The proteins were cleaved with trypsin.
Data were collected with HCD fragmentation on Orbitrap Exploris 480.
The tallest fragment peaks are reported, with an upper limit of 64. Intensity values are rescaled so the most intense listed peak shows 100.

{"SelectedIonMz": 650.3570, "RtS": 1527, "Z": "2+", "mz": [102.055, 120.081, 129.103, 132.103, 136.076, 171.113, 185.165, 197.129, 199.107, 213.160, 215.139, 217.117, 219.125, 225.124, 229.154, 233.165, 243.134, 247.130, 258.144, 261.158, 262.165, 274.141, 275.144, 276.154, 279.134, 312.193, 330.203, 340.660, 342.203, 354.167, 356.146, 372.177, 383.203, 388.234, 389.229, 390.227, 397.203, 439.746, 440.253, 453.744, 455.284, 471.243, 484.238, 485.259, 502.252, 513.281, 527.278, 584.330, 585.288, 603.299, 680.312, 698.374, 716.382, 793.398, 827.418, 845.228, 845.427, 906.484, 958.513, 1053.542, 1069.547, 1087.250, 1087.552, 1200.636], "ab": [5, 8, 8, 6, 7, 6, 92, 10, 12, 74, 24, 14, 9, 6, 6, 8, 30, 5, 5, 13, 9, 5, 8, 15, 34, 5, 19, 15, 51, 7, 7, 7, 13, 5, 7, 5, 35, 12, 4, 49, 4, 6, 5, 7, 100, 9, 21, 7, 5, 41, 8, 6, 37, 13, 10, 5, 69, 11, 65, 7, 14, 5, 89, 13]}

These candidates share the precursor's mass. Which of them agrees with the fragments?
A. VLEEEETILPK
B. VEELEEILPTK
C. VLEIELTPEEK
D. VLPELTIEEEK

C, VLEIELTPEEK. Tally of matched b and y ions: 6 for A, 2 for B, 12 for C and 4 for D.

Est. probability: 0.99
Interpreted peaks: 502.252 y4; 185.165 a2; 1087.552 y9; 213.160 b2; 845.427 y7; 958.513 y8; 342.203 b3; 603.299 y5; 716.382 y6; 243.134 internal LE; 215.139 internal LT; 276.154 y2; 1069.547 y9-H2O; 1200.636 y10; 199.107 internal TP; 827.418 y7-H2O; 197.129 internal LT-H2O; 129.103 y1-H2O; 354.167 internal EIE-H2O; 485.259 internal LEIE; 584.330 b5; 372.177 internal EIE; 356.146 internal PEE; 698.374 y6-H2O; 171.113 internal TP-CO; 471.243 y8-NH3^2+; 225.124 internal LE-H2O; 484.238 y4-H2O; 585.288 y5-H2O; 102.055 immonium E; 258.144 y2-H2O; 312.193 internal LTP; 455.284 b4